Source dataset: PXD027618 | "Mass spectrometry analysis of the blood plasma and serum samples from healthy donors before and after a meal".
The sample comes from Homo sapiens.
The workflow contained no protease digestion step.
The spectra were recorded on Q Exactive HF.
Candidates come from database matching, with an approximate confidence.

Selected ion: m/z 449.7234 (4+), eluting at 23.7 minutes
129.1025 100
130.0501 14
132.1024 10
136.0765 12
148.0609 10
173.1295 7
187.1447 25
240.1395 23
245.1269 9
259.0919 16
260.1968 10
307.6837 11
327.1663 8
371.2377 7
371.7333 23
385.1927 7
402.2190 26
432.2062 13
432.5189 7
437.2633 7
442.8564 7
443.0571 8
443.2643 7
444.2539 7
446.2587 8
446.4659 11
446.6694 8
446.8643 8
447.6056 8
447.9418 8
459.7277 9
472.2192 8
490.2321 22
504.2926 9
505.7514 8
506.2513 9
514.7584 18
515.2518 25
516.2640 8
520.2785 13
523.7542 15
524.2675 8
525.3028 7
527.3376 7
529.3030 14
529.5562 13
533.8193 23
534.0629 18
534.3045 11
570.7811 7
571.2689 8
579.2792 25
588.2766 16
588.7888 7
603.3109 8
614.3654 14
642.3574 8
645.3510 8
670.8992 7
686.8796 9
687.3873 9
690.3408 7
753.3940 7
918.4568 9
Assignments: 130.0501 [y1-H2O] | 136.0765 [Imm-Y] | 148.0609 [y1] | 259.0919 [y2-H2O] | 402.2190 [y6++] | 459.7277 [y7++] | 490.2321 [b4-H2O] | 514.7584 [y8-H2O++] | 515.2518 [y8-NH3++] | 523.7542 [y8++] | 579.2792 [y9-H2O++] | 588.2766 [y9++] | 603.3109 [b5-H2O] | 690.3408 [y5] | 918.4568 [y7]
ID: EKYSLEQDIREKEE
Conf.: probable
Next best: -
Calculated monoisotopic mass: 1794.8636 Da; Share of listed intensity explained: 28%; Backbone bonds with an ion: 6 of 13; From protein: Epidermal growth factor receptor substrate 15-like 1 (EPS15L1, Q9UBC2)